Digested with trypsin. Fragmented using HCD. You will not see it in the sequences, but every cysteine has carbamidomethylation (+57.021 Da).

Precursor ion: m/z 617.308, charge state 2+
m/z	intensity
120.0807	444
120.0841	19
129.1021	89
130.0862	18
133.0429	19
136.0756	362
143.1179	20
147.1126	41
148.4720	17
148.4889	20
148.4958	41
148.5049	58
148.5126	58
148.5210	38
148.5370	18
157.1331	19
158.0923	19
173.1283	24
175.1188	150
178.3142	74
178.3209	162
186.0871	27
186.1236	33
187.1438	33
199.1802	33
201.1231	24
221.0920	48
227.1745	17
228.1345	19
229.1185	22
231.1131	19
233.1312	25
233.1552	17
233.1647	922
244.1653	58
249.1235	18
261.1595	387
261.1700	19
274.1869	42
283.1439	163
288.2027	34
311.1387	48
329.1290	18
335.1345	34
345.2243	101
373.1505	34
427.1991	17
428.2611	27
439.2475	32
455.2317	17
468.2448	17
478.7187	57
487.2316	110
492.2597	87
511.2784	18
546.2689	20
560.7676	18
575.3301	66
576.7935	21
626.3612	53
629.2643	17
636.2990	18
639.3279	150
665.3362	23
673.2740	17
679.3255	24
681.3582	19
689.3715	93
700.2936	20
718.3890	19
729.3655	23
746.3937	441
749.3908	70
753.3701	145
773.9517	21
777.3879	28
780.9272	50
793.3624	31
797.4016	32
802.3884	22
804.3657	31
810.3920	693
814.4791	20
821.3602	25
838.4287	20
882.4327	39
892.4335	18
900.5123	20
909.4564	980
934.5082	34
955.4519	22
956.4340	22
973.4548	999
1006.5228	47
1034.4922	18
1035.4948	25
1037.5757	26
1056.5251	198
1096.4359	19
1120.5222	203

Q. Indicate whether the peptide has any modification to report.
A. Yes, it is modified: oxidation on M7.

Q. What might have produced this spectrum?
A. IFYGNFM[Oxidation]AVR (0.99)

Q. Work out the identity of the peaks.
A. [(973.4548, "y8"), (909.4564, "y8-CH4SO"), (233.1647, "a2"), (810.3920, "y7"), (120.0807, "imm F"), (746.3937, "y7-CH4SO"), (261.1595, "b2"), (136.0756, "imm Y"), (1120.5222, "y9"), (1056.5251, "y9-CH4SO"), (283.1439, "int FY-CO"), (639.3279, "y5"), (175.1188, "y1"), (753.3701, "y6"), (487.2316, "y8++"), (345.2243, "y3"), (689.3715, "y6-CH4SO"), (492.2597, "y4"), (575.3301, "y5-CH4SO"), (478.7187, "y8-NH3++"), (311.1387, "int FY"), (221.0920, "int YG"), (274.1869, "y2"), (335.1345, "int YGN"), (793.3624, "y7-NH3"), (428.2611, "y4-CH4SO"), (956.4340, "y8-NH3"), (158.0923, "y1-NH3"), (560.7676, "y9++"), (455.2317, "y8-CH4SO++")]

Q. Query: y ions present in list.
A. y1, y2, y3, y4, y5, y6, y7, y8 and y9.

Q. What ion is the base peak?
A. The identity of the m/z 973.4548 peak is y8: the last 8 residues (YGNFMAVR), charge 1+.